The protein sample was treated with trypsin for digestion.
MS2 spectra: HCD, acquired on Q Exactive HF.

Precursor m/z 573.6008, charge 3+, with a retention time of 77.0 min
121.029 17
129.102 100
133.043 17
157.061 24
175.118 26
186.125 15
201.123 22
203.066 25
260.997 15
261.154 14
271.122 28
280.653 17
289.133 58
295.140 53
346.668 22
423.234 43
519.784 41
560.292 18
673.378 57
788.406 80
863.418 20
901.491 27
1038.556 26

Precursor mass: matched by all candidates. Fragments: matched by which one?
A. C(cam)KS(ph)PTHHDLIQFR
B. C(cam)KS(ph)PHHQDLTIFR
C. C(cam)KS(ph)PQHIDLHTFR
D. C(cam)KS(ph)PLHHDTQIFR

Choose C, C(cam)KS(ph)PQHIDLHTFR.

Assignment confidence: 98%
Interpreted peaks: 175.118 y(1), 423.234 y(3), 560.292 y(4), 280.653 y(4)++, 673.378 y(5), 788.406 y(6), 901.491 y(7), 1038.556 y(8), 519.784 y(8)++, 289.133 b(2), 271.122 b(2)-H2O, 133.043 a(1)